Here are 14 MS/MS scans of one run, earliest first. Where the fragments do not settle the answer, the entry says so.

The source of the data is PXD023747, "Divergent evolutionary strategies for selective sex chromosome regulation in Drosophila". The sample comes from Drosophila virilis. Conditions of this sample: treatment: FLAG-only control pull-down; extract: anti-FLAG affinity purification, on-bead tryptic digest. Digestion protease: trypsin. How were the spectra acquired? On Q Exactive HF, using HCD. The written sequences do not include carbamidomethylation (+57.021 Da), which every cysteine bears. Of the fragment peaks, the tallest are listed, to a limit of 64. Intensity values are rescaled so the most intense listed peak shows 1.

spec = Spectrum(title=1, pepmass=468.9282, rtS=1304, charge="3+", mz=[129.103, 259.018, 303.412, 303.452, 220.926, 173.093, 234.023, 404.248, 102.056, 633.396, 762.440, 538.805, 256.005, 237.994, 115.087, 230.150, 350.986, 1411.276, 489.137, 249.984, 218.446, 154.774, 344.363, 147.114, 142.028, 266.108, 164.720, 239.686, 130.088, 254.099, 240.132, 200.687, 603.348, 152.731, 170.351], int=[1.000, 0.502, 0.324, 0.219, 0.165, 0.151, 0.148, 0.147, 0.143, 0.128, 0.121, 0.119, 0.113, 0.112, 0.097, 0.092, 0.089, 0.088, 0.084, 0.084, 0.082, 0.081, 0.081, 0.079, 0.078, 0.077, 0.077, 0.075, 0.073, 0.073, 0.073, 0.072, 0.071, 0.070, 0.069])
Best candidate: AEKAAATETKVSAK
Est. probability: 90%
Formula: C59H105N17O22
Calculated monoisotopic mass: 1403.7620 Da
Intensity explained: 39%
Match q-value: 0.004
Peak identities: y1-H2O = 129.103, a2 = 173.093, y4 = 404.248, imm E = 102.056, y6 = 633.396, y7 = 762.440, y11²⁺ = 538.805, y1 = 147.114, y1-NH3 = 130.088

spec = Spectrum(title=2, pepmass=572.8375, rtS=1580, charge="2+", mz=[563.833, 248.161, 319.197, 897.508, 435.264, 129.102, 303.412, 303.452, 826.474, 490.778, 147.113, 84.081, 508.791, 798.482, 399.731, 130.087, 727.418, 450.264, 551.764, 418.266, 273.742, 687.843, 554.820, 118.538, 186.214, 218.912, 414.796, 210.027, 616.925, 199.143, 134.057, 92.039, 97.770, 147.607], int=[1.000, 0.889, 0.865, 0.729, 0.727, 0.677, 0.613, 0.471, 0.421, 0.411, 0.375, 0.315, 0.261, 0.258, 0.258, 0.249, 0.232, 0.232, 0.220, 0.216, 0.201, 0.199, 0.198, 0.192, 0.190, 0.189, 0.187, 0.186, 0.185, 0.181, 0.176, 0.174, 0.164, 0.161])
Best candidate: RVDEKVVATK
Est. probability: 90%
Formula: C49H89N15O16
Calculated monoisotopic mass: 1143.6612 Da
Intensity explained: 57%
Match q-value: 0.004
Peak identities: prec-H2O²⁺ = 563.833, y2 = 248.161, y3 = 319.197, b8 = 897.508, y1-H2O = 129.102, b7 = 826.474, b9-H2O²⁺ = 490.778, y1 = 147.113, imm K-NH3 = 84.081, a7 = 798.482, y1-NH3 = 130.087, b6 = 727.418, y4 = 418.266, int VV = 199.143

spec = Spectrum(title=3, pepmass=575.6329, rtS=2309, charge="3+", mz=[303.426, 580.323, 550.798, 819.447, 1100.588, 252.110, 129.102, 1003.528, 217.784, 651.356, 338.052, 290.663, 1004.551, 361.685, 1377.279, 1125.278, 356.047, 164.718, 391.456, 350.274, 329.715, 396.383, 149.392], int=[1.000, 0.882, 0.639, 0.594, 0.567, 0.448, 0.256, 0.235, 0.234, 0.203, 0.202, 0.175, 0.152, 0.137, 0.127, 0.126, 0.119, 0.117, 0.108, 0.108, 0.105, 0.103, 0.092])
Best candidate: HNTGSKPPSPAAPPPNR
Est. probability: 90%
Formula: C74H117N25O23
Calculated monoisotopic mass: 1723.8754 Da
Intensity explained: 58%
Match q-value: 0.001
Peak identities: y5 = 580.323, y11²⁺ = 550.798, y8 = 819.447, y11 = 1100.588, b2 = 252.110, y10 = 1003.528, y6 = 651.356, y5²⁺ = 290.663, b7²⁺ = 361.685

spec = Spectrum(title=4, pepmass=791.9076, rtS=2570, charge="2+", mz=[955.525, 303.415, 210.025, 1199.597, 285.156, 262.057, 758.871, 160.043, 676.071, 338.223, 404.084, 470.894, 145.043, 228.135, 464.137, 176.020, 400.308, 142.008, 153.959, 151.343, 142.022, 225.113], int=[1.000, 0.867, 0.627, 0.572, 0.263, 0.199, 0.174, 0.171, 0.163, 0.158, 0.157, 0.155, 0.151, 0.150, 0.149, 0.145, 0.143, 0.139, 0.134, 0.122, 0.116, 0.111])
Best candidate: LNGVDEPAAESKQPK
Est. probability: 90%
Formula: C67H111N19O25
Calculated monoisotopic mass: 1581.7999 Da
Intensity explained: 34%
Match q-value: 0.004
Peak identities: y9 = 955.525, y11 = 1199.597, b3 = 285.156, b2 = 228.135

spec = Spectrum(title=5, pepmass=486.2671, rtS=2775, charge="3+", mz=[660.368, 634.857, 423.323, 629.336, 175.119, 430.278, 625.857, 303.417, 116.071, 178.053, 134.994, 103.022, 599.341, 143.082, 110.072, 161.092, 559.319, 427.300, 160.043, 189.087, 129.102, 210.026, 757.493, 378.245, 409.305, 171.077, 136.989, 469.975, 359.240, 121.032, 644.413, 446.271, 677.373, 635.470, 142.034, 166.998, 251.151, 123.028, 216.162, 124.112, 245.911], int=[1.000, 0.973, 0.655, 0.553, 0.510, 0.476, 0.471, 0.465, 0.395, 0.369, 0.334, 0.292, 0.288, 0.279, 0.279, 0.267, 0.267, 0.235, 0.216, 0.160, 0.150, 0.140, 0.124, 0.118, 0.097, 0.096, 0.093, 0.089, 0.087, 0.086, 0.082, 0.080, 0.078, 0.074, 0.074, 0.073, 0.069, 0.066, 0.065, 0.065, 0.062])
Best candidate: STAVRNPATEAALR
Est. probability: 99%
Formula: C60H105N21O21
Calculated monoisotopic mass: 1455.7794 Da
Intensity explained: 52%
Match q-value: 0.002
Peak identities: y6 = 660.368, y12²⁺ = 634.857, b6 = 629.336, y1 = 175.119, y4 = 430.278, y12-H2O²⁺ = 625.857, y11²⁺ = 599.341, int AA = 143.082, a2 = 161.092, y5 = 559.319, b2 = 189.087, b2-H2O = 171.077, y3 = 359.240

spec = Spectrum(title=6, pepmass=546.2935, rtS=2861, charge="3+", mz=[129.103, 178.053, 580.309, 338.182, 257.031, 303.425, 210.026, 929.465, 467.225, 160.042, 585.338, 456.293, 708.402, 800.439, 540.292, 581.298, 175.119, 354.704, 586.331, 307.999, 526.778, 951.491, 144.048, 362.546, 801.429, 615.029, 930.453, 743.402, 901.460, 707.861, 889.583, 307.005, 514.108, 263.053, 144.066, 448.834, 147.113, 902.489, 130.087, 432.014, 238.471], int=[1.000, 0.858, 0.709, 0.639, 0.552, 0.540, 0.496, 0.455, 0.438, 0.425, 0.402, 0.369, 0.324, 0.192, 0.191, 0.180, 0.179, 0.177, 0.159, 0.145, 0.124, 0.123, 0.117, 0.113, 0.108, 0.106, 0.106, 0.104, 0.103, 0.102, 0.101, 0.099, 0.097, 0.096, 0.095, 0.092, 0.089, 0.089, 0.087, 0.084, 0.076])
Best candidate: RISVETGGEKIEYR
Est. probability: 99%
Formula: C70H117N21O24
Calculated monoisotopic mass: 1635.8580 Da
Intensity explained: 42%
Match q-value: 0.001
Peak identities: y4 = 580.309, y2 = 338.182, b9 = 929.465, y3 = 467.225, b5 = 585.338, b4 = 456.293, y5 = 708.402, b8 = 800.439, prec-H2O³⁺ = 540.292, y1 = 175.119, y5²⁺ = 354.704, y9²⁺ = 526.778, y8 = 951.491, b7 = 743.402

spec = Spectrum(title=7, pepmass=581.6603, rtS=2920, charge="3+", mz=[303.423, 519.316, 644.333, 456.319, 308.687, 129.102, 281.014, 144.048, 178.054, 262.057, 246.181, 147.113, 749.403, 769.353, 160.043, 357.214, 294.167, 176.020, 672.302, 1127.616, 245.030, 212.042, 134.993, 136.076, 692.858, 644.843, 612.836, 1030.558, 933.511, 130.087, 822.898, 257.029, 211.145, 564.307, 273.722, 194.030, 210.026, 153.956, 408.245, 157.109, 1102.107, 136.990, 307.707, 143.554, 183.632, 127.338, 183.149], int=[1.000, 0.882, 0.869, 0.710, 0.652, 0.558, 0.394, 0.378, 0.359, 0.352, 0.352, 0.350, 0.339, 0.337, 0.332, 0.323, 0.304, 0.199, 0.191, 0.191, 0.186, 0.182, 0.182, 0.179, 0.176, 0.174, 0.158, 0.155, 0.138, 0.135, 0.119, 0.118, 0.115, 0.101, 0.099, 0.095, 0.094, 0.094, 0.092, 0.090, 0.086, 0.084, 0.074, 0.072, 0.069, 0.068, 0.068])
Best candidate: RHPKPPPTNFDPLVK
Est. probability: 99%
Formula: C81H127N23O20
Calculated monoisotopic mass: 1741.9628 Da
Intensity explained: 55%
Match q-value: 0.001
Peak identities: b4 = 519.316, b11²⁺ = 644.333, y4 = 456.319, b5²⁺ = 308.687, y1-H2O = 129.102, y2 = 246.181, y1 = 147.113, b13²⁺ = 749.403, b6²⁺ = 357.214, b2 = 294.167, int PPTNFD = 672.302, y10 = 1127.616, b12²⁺ = 692.858, y11²⁺ = 612.836, y9 = 1030.558, y8 = 933.511, y1-NH3 = 130.087, int PL = 211.145, y10²⁺ = 564.307, int PL-CO = 183.149

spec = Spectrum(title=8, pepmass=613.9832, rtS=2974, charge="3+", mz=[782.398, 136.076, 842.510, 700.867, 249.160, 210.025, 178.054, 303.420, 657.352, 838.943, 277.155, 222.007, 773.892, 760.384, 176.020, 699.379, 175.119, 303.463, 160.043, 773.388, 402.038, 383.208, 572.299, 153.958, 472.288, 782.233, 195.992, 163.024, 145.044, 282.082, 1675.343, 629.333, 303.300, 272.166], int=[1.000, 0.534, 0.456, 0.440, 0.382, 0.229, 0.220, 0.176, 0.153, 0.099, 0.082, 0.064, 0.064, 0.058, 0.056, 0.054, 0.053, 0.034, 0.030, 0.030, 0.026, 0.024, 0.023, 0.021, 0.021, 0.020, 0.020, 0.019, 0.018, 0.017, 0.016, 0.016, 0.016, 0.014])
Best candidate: YLYSGINSSRPTTPQR
Est. probability: 90%
Formula: C80H126N24O26
Calculated monoisotopic mass: 1838.9275 Da
Intensity explained: 67%
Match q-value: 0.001
Peak identities: y14²⁺ = 782.398, imm Y = 136.076, y13²⁺ = 700.867, a2 = 249.160, y12²⁺ = 657.352, y15²⁺ = 838.943, b2 = 277.155, y14-NH3²⁺ = 773.892, b14-H2O²⁺ = 760.384, y6 = 699.379, y1 = 175.119, y14-H2O²⁺ = 773.388, y3-NH3 = 383.208, y10²⁺ = 572.299

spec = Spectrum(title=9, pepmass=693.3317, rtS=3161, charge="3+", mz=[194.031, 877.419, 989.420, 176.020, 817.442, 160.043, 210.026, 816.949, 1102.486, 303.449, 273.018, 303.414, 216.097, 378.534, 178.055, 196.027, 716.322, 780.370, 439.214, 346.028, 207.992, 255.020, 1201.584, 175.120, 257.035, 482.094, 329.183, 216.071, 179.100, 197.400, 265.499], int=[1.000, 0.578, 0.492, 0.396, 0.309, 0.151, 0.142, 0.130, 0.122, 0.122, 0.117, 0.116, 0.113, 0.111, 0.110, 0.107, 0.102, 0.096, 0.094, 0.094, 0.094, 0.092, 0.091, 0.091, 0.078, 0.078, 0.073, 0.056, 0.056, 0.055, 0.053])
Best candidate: RVESEDTGDIVPAGGTGFDR
Est. probability: 90%
Formula: C86H136N26O34
Calculated monoisotopic mass: 2076.9712 Da
Intensity explained: 31%
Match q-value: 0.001
Peak identities: y9 = 877.419, b9 = 989.420, int GGT = 216.097, b6 = 716.322, y8 = 780.370, y9²⁺ = 439.214, b11 = 1201.584, y1 = 175.120

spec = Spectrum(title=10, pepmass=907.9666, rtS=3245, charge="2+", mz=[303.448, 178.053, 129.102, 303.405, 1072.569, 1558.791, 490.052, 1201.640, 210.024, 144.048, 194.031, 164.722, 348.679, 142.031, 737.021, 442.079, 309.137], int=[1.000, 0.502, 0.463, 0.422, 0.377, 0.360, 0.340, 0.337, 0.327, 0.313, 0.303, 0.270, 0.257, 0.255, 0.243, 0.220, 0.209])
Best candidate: KQEEVEETVNNLVQR
Est. probability: 60%
Peak identities: y9 = 1072.569, y13 = 1558.791, y10 = 1201.640

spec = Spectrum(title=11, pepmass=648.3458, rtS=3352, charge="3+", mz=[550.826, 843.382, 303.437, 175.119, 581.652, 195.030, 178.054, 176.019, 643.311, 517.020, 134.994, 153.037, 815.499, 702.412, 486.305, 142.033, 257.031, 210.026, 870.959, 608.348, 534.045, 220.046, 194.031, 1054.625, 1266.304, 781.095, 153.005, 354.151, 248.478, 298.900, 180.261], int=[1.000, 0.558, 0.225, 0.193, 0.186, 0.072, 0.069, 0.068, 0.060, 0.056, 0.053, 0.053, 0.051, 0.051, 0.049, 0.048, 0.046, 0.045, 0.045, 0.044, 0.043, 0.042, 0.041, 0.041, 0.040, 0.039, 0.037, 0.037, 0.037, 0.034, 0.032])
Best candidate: AEERLEDERLATIIER
Est. probability: 90%
Formula: C81H139N25O30
Calculated monoisotopic mass: 1942.0120 Da
Intensity explained: 63%
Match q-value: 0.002
Peak identities: y9²⁺ = 550.826, b7 = 843.382, y1 = 175.119, y14³⁺ = 581.652, y7 = 815.499, y6 = 702.412, y8²⁺ = 486.305, y10²⁺ = 608.348

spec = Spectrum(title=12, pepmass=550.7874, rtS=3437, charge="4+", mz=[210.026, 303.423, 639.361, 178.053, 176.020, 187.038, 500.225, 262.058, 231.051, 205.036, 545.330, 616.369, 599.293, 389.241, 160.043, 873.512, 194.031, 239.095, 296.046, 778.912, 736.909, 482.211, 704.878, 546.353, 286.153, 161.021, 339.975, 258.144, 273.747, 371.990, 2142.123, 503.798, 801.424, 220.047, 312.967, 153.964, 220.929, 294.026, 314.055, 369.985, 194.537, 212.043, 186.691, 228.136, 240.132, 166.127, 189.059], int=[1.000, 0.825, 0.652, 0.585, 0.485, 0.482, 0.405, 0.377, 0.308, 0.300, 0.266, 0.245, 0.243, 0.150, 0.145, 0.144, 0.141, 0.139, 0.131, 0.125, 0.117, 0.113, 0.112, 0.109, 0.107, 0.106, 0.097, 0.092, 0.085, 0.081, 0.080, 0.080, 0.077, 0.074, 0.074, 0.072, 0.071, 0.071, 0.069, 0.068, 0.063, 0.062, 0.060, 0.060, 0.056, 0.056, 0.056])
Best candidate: GHGTFVEDENIKASVAGVIEK
Est. probability: 90%
Formula: C96H154N26O33
Calculated monoisotopic mass: 2199.1172 Da
Intensity explained: 20%
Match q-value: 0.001
Peak identities: b5 = 500.225, y5 = 545.330, y6 = 616.369, b6 = 599.293, y3 = 389.241, y9 = 873.512, y14²⁺ = 736.909, b5-H2O = 482.211, y2-H2O = 258.144, y15²⁺ = 801.424

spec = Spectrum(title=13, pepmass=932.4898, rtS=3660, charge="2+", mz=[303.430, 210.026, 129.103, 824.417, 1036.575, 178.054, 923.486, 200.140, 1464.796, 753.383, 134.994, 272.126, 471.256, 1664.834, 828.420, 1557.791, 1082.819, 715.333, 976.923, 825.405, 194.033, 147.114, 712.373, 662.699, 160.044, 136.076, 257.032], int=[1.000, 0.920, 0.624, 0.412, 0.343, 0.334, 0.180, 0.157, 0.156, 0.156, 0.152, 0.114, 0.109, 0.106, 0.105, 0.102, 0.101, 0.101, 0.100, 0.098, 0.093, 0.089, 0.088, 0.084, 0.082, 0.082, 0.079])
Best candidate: AKAEAEDILVASAADYVK
Est. probability: 90%
Formula: C82H134N20O29
Calculated monoisotopic mass: 1862.9626 Da
Intensity explained: 46%
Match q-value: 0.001
Peak identities: y1-H2O = 129.103, y8 = 824.417, y10 = 1036.575, y9 = 923.486, b2 = 200.140, y14 = 1464.796, y7 = 753.383, int AEA = 272.126, b5 = 471.256, y16 = 1664.834, b8 = 828.420, b7 = 715.333, y1 = 147.114, imm Y = 136.076

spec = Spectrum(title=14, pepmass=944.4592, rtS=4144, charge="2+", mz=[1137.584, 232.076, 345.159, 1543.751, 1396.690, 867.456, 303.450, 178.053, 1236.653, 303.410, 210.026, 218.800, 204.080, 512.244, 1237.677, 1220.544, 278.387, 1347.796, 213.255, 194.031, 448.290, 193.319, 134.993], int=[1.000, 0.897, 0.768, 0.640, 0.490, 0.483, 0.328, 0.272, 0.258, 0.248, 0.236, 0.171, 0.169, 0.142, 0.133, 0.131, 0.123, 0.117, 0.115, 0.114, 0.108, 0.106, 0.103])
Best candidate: CAIFCVGNVLLESSYR
Est. probability: 90%
Formula: C82H130N22O25S2
Calculated monoisotopic mass: 1886.9019 Da
Intensity explained: 68%
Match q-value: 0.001
Peak identities: y10 = 1137.584, b2 = 232.076, b3 = 345.159, y13 = 1543.751, y12 = 1396.690, y7 = 867.456, y11 = 1236.653, a2 = 204.080, y4 = 512.244